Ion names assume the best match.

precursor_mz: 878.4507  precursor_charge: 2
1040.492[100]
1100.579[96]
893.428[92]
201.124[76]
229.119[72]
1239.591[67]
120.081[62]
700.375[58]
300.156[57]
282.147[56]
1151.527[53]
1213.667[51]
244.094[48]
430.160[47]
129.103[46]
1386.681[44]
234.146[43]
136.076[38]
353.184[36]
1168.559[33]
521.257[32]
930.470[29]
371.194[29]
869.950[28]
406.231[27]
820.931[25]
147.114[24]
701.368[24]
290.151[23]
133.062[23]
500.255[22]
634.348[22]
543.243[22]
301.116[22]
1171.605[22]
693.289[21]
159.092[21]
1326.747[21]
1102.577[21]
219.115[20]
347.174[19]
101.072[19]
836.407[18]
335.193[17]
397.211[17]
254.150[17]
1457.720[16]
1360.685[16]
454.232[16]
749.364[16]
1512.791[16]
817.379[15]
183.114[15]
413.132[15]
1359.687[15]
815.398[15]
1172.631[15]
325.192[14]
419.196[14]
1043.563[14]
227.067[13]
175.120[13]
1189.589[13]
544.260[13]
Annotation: none
Best match: no confident match
Neutral mass: 1754.887 Da

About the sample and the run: The sample material stems from Saccharomyces cerevisiae. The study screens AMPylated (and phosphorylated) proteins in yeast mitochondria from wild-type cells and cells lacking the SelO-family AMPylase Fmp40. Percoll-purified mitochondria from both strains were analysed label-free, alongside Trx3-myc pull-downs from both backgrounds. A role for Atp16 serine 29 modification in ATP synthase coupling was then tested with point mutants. Protease for the digest: trypsin. Fragmentation | HCD.